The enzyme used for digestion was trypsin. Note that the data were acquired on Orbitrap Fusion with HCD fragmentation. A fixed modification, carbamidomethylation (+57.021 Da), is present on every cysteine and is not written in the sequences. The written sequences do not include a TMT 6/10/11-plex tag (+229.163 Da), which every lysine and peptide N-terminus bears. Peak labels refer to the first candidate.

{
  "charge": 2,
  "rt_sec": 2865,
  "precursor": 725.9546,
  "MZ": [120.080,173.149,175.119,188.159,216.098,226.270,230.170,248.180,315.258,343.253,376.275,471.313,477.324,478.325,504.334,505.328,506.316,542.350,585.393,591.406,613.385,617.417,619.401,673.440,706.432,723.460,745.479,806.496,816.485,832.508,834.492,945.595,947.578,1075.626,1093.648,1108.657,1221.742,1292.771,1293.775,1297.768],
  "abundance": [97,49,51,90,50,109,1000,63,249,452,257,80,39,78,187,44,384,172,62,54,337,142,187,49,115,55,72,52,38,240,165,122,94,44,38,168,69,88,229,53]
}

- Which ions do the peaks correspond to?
  376.28  y1
504.33  y2
617.42  y3
745.48  y4
832.51  y5
945.60  y6
1108.66  y7
343.25  b1
506.32  b2
619.40  b3
706.43  b4
834.49  b5
947.58  b6
1075.63  b7
816.49  b5-18
315.26  a1
478.33  a2
591.41  a3
806.50  a5
216.10  internal SQ
230.17  whole tag

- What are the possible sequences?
  * LYISQLQK (99%)

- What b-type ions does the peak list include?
  b1, b2, b3, b4, b5, b6 and b7.